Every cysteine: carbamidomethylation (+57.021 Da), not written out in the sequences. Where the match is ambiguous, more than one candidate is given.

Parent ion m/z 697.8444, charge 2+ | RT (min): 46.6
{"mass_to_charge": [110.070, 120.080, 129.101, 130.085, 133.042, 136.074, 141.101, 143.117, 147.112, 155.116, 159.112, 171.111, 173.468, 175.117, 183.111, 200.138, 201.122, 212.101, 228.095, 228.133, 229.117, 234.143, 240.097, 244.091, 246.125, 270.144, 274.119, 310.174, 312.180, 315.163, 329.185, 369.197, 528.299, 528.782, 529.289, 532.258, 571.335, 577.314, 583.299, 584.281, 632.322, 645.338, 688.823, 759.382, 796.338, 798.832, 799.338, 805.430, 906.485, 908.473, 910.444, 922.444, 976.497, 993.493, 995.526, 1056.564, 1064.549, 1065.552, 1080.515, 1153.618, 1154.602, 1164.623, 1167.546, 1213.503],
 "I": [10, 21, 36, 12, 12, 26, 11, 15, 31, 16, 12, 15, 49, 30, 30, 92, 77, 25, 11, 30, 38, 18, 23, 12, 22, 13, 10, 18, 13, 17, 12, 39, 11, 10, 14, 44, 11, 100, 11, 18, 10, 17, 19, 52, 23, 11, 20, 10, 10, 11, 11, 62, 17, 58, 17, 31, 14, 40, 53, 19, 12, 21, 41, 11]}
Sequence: GGLSSAYNLYGHR (firm)
Modifications: none
Monoisotopic mass: 1393.6739 Da
Share of listed intensity explained: 37%
Order taken from the database: G1-L3
Fragment assignments:
ion	m/z
y1	175.117
y2	312.180
y3	369.197
y4	532.258
y5	645.338
y6	759.382
y7	922.444
y8	993.493
y9	1080.515
y10	1167.546
y10(2+)	584.281
b3	228.133
b4	315.163
a3	200.138
immonium H	110.070
immonium Y	136.074

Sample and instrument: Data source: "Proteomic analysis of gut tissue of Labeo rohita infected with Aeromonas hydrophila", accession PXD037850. In terms of species, the sample is from Labeo rohita. Proteins were proteolysed with trypsin. For these measurements the instrument was Orbitrap Fusion and fragmentation was done by HCD.